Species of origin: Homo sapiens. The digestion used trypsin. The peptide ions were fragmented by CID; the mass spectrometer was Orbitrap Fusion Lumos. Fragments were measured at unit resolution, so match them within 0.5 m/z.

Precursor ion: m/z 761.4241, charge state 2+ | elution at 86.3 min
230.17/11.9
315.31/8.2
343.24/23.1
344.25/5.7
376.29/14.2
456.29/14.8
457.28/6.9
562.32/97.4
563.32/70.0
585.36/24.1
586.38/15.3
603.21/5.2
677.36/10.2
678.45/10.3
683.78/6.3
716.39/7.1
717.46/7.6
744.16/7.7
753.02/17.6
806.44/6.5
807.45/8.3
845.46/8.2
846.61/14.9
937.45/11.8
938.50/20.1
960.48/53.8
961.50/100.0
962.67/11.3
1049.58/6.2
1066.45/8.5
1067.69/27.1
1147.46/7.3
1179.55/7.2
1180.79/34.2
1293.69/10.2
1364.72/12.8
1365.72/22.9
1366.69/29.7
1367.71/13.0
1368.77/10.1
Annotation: y(1) at 376.29, y(2) at 562.32, y(3) at 677.36, y(4) at 806.44, y(5) at 937.45, y(6) at 1066.45, y(7) at 1179.55, b(1) at 343.24, b(2) at 456.29, b(3) at 585.36, b(4) at 716.39, b(5) at 845.46, b(6) at 960.48, y(6)-NH3 at 1049.58, a(1) at 315.31
Peptide candidates:
  [+229.1629]-LIEMEDWK[+229.1629] (confident, 99%)
Modifications: a TMT 6/10/11-plex tag on the N-terminus and a TMT 6/10/11-plex tag on K8
Calculated mass: 1520.8314 Da
Mass error: +1.4 ppm
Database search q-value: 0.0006
From protein: Fibrinogen beta chain (FGB, P02675)
Protein positions: 341-348
Taxon: Homo sapiens
Specificity: one end was not made by the enzyme
Order taken from the database: none